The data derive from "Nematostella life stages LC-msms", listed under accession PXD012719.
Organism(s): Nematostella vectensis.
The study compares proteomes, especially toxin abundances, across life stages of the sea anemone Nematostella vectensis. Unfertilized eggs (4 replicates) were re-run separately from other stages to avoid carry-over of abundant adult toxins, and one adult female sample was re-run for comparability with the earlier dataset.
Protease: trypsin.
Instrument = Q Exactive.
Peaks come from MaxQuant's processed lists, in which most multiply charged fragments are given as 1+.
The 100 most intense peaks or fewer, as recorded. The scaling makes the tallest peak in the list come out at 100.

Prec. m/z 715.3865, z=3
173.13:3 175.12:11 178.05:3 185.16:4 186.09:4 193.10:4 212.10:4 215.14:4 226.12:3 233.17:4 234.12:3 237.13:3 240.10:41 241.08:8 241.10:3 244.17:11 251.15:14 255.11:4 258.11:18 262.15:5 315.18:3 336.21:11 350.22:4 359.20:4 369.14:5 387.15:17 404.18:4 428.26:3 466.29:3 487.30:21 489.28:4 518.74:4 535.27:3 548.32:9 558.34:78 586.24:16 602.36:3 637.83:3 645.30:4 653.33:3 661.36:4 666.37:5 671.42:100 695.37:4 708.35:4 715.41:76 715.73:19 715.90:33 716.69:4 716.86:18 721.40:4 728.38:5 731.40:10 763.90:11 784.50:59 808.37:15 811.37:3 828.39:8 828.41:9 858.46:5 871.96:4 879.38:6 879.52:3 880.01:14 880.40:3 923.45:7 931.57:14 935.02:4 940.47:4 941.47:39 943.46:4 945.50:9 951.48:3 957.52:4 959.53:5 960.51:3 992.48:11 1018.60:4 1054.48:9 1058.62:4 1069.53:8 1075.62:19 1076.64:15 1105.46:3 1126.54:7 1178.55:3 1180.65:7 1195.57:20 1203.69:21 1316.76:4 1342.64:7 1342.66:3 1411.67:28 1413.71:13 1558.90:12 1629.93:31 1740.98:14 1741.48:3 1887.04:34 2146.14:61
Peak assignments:
* 671.42 = y6
* 558.34 = y5
* 784.50 = y7
* 240.10 = b2-H2O
* 941.47 = b8
* 1887.04 = y17
* 1629.93 = y15
* 487.30 = y4
* 1203.69 = y11
* 1195.57 = b11-H2O
* 1075.62 = y10
* 258.11 = b2
* 387.15 = b3
* 586.24 = b5
* 931.57 = y8
* 1740.98 = y16-NH3
* 1558.90 = y14
* 336.21 = y6++
* 244.17 = y2
* 241.08 = b2-NH3
* 828.39 = b7
* 1069.53 = b9
* 923.45 = b8-H2O
* 1126.54 = b10
* 1342.64 = b12-H2O
* 369.14 = b3-H2O
* 1018.60 = y9
* 935.02 = y17-H2O++
* 1316.76 = y12
* 1058.62 = y10-NH3
* 186.09 = int(AN)
* 315.18 = int(ASR)
* 466.29 = y8++
* 535.27 = b9++
* 811.37 = b7-NH3
* 241.10 = b2-H2O isotope
* 879.52 = y16++
* 602.36 = y11++
Assignment: [+42.0106]-SQEQANKIQGSFLLASRPK
ID confidence: almost certain, 99%
Close rivals: n/a
Modified residues: acetylation on the N-terminus
Formula: C93H154N28O30
Mass error: -0.4 ppm
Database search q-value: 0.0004
Observed mass: 2143.138 Da